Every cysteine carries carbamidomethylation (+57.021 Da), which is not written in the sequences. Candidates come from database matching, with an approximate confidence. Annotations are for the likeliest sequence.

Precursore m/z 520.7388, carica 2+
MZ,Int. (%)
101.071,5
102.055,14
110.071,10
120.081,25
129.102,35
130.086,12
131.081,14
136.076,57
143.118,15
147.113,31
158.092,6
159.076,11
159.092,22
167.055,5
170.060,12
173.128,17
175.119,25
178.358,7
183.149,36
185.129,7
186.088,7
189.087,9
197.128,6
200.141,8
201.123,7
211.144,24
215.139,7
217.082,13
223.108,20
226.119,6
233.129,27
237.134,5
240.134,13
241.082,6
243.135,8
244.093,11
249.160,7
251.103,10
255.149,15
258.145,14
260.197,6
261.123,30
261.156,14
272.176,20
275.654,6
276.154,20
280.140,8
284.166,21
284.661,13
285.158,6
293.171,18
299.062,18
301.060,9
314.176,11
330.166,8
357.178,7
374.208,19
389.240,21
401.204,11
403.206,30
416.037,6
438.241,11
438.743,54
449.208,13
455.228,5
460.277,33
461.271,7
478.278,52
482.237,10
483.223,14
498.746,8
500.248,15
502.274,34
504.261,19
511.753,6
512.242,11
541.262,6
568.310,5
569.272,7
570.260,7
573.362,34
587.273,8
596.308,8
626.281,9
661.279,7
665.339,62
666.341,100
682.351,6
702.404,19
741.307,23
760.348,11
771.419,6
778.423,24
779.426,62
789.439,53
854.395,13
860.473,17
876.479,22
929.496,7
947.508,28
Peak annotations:
y_1-18	129.10
y_1-17	130.09
imm(Y)	136.08
y_1	147.11
imm(W)	159.09
y_4-18^2+	261.12
y_2	261.16
a_2	272.18
y_5	626.28
y_6	741.31
y_7	854.40
Top hit: WLDSYDNK
Confidence: high, 90%
PTMs: none | Formula: C47H65N11O16 | Monoisotopic mass: 1039.4611 Da | Bond coverage: 5 of 7 | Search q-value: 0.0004 | Neutral mass: 1039.463 Da
Looks chimeric with: QKNEISASELALEK, charge 3, m/z 520.61; its peaks: y_2 276.15, y_3 389.24, y_4 460.28, b_4 500.25, y_5 573.36, y_6 702.40, y_7 789.44, y_8 860.47, y_9 947.51

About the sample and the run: The sample was sourced from Arabidopsis thaliana. Sample details: material: whole seedlings; time: 11 days old. The peptides result from digestion with trypsin. How were the spectra acquired? On Orbitrap Fusion Lumos, using HCD.